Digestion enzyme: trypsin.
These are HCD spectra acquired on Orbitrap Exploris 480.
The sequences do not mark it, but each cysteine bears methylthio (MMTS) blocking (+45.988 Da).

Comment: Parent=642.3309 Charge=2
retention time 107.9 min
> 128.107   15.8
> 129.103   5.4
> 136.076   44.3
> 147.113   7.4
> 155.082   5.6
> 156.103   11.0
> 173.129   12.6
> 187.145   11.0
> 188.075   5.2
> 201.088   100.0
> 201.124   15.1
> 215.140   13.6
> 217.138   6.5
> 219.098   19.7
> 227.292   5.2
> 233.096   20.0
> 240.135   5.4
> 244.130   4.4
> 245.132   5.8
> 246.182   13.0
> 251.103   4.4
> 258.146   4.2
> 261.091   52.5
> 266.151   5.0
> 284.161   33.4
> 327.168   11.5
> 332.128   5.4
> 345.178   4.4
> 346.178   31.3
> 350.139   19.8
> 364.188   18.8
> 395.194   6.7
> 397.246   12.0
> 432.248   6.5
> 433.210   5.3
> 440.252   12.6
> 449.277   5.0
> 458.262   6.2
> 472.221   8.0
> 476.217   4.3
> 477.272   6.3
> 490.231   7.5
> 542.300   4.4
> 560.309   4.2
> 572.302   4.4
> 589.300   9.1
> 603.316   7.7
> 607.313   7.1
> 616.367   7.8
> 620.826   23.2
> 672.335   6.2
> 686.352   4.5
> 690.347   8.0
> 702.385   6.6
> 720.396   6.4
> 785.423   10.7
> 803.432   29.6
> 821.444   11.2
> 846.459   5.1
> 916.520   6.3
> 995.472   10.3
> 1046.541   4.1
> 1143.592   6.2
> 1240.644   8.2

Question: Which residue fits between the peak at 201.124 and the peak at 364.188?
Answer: Observed difference: 163.064. Matching residue: tyrosine (Y). Residue mass: 163.063.

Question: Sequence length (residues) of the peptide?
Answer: Its length is 12 residues.

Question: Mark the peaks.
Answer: {"y2 +EA": 219.10, "y3 +M": 350.14, "b2 +LS": 201.12, "b3 +Y": 364.19, "b4 +L": 477.27, "b7 +SGV": 720.40, "b8 +T": 821.44, "y2-H2O": 201.09, "y3-H2O": 332.13, "b3-H2O": 346.18, "b6-H2O": 603.32, "b7-H2O": 702.39, "b8-H2O": 803.43, "b9-H2O": 916.52, "a2": 173.13, "a4": 449.28, "int(TI-CO)": 187.15, "int(TI)": 215.14, "int(IM-CO)": 217.14, "int(ME-CO)": 233.10, "int(LSG-H2O)": 240.14, "int(SGV)": 244.13, "int(IM)": 245.13, "int(SY)": 251.10, "int(LSG)": 258.15, "int(ME)": 261.09, "int(SGVT)": 345.18, "immonium Y": 136.08}

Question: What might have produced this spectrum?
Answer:
* LSYLSGVTIMEA | 99%

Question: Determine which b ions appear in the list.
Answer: b2, b3, b4, b7 and b8.